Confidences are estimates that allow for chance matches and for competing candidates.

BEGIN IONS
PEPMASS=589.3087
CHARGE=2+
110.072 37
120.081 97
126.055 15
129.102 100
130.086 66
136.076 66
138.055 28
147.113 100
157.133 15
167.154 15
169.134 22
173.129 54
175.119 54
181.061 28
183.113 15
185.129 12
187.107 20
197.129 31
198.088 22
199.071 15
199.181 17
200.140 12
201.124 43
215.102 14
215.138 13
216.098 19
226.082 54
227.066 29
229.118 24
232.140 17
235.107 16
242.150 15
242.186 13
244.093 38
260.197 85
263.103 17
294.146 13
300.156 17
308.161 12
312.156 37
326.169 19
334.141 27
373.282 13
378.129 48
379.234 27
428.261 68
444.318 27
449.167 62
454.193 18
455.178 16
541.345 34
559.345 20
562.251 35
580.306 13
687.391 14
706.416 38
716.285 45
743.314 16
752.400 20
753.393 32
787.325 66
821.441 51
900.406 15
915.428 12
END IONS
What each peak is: 129.102 -> y1-H2O; 147.113 -> y1; 120.081 -> Imm-F; 260.197 -> y2; 787.325 -> b7-H2O; 130.086 -> y1-NH3; 449.167 -> internal DFDA; 226.082 -> b2-H2O; 821.441 -> y7; 378.129 -> internal DFD; 716.285 -> b6-H2O; 201.124 -> internal DI-CO; 706.416 -> y6; 244.093 -> b2; 227.066 -> b2-NH3; 444.318 -> y4; 334.141 -> internal FDA; 229.118 -> internal DI; 559.345 -> y5; 216.098 -> a2; 454.193 -> b4-H2O; 263.103 -> internal DF; 300.156 -> internal DAI; 235.107 -> internal DF-CO; 455.178 -> b4-NH3; 900.406 -> b8-H2O; 157.133 -> internal AI-CO; 373.282 -> y3; 580.306 -> prec-H2O^2; 242.186 -> y2-H2O; 185.129 -> internal AI
Candidates, best first:
1. QDIDFDAILK (prob. 99%)
Chemical formula: C53H84N12O18 | Theoretical neutral mass: 1176.6027 Da | Share of listed intensity explained: 59% | Taxon: Spodoptera frugiperda | Precursor neutral mass: 1176.603 Da

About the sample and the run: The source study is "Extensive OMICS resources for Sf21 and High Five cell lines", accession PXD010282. The study's record names Spodoptera frugiperda and Trichoplusia ni. Sample details: strain: Sf21; material: cells; extract: tryptic peptides, high pH reversed-phase prefractionated; method: MaxQuant Andromeda peak list, HCD FTMS. The protease used was trypsin. These are deconvoluted peaks, so an ion of higher charge, the precursor included, can appear at its 1+ m/z.